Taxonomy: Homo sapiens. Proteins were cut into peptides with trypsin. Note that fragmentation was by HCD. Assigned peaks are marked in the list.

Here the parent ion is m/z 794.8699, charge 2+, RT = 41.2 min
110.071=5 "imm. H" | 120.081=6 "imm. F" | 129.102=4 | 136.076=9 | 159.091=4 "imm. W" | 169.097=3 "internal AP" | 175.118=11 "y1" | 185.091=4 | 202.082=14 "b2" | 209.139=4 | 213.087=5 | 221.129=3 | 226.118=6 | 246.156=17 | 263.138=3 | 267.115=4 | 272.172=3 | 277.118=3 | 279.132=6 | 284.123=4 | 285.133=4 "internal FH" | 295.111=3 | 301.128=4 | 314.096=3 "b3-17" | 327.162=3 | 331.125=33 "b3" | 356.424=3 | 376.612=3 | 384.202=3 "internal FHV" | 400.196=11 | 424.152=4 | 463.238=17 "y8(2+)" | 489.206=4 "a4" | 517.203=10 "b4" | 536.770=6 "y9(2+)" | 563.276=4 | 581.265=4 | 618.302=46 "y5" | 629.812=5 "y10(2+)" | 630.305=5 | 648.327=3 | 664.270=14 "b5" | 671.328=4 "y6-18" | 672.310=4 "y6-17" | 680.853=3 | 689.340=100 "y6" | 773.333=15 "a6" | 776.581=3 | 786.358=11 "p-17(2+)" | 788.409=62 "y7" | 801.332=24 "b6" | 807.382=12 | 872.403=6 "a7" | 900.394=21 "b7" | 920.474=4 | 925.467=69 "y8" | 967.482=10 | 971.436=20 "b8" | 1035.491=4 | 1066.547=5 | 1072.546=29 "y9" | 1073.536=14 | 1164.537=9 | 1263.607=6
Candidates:
  SNEWFHVAPMNTR [99%]
PTMs: none
Theoretical neutral mass: 1587.7252 Da
Mass error: +0.0 ppm
Cleavages seen: 8 of 12
Taxon: Homo sapiens
Observed mass: 1587.725 Da